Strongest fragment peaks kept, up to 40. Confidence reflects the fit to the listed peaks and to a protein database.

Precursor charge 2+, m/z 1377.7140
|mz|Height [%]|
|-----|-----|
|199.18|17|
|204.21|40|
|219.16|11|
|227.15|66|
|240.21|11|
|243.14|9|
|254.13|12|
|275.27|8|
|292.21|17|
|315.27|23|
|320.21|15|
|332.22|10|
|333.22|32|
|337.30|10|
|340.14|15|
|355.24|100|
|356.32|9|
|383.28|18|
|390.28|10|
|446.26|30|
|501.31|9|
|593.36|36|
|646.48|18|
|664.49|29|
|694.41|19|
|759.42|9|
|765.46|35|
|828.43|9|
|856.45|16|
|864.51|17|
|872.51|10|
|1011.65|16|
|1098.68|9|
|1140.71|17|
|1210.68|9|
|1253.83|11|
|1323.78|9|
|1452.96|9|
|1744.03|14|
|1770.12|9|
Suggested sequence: YKPEKPEISSENVLEFVTAFIEGK
Chance of being right: 0.99
Alternative assignments: nothing close
PTMs: none
Formula: C127H196N28O40
Error: -1.1 ppm
Protein match: Protein disulfide-isomerase (LOC551435, A0A7M7SQD3)
Protein's organism: Apis mellifera
Labelled peaks: 204.21 (y2), 275.27 (b2-NH3), 292.21 (b2), 315.27 (y3-H2O), 333.22 (y3), 446.26 (y4), 501.31 (b4-NH3), 593.36 (y5), 646.48 (b5), 664.49 (y6), 765.46 (y7), 864.51 (y8), 872.51 (b7), 1011.65 (y9), 1140.71 (y10), 1253.83 (y11), 1744.03 (b15), 1770.12 (y16)

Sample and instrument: The specimen is from Apis mellifera. Recorded for this sample: material: hemocytes; extract: cell-surface tryptic shaving peptides. The peptides come from proteins digested with trypsin. Acquisition: HCD on Orbitrap Exploris 240. Fragment tolerance: 0.5 m/z.